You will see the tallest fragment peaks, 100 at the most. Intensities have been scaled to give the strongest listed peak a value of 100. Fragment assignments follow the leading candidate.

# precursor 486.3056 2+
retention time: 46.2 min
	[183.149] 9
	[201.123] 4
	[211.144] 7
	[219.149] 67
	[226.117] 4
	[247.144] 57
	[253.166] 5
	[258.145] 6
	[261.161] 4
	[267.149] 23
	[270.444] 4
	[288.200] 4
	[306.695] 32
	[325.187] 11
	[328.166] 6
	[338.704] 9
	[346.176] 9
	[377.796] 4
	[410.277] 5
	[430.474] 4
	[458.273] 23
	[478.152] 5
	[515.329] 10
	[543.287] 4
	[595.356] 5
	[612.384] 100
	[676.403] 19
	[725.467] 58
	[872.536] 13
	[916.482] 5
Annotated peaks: [(288.200, "y2 +IR"), (515.329, "y4 +LN"), (612.384, "y5 +P"), (306.695, "y5^2"), (725.467, "y6 +L"), (872.536, "y7 +F"), (247.144, "b2 +VF"), (595.356, "y5-17"), (219.149, "a2"), (183.149, "int(LP-28)"), (211.144, "int(LP)"), (261.161, "int(FL)"), (325.187, "int(PLN)")]
Best candidate: VFLPLNIR
P(correct): 0.99
Modified residues: none; Mass error: +0.3 ppm; Species: Chlorobaculum tepidum; Residues the ladder does not order: L5-N6, I7-R8

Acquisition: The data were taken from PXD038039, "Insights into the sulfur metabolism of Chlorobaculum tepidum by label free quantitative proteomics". The biological source of the sample is Chlorobaculum tepidum TLS. The peptides come from proteins digested with trypsin. Ion dissociation was performed by HCD.